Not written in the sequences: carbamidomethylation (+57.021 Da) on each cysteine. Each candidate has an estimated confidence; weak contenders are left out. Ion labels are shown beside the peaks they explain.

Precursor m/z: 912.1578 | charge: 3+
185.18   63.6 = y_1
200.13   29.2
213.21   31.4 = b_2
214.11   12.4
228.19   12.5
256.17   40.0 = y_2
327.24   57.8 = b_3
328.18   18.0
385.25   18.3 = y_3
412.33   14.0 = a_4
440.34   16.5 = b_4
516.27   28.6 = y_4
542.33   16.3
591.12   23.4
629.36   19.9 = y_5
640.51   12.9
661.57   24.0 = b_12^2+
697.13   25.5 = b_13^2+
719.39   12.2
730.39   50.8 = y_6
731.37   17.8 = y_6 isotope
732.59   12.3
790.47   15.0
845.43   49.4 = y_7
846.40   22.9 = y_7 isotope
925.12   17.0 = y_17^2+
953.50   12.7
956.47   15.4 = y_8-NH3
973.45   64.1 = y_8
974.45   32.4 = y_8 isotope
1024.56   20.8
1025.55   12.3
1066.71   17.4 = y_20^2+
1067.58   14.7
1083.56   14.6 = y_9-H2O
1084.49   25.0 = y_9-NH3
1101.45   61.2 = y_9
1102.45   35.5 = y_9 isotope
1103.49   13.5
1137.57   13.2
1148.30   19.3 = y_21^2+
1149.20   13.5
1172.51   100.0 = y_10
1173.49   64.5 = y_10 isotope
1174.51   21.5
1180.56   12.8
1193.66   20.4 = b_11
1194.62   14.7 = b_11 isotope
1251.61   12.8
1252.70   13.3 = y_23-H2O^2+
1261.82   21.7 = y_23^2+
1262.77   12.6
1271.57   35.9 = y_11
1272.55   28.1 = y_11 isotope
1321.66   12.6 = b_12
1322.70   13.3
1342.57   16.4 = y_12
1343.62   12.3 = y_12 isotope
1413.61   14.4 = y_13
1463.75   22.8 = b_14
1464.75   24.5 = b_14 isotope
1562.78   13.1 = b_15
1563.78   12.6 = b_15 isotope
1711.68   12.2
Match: LVNLYGLLHGLQAAVAQQDTLMEAR[+10.0083]
Assignment confidence: 0.99
Modifications: a heavy SILAC label on R25
Formula: C114[13C]6H198N30[15N]4O36S
Backbone bonds with an ion: 19 of 24
From protein: Rho guanine nucleotide exchange factor 2 (ARHGEF2, Q92974)
Protein's organism: Homo sapiens
Residues the ladder does not order: L1-V2, G6-L8, H9-L11

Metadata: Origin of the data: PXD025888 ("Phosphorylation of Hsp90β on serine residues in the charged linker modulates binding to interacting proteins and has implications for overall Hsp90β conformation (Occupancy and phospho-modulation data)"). The sample under study is from Homo sapiens. The measurements were made on Orbitrap Fusion. Expect fragment mass errors of up to 0.5 m/z.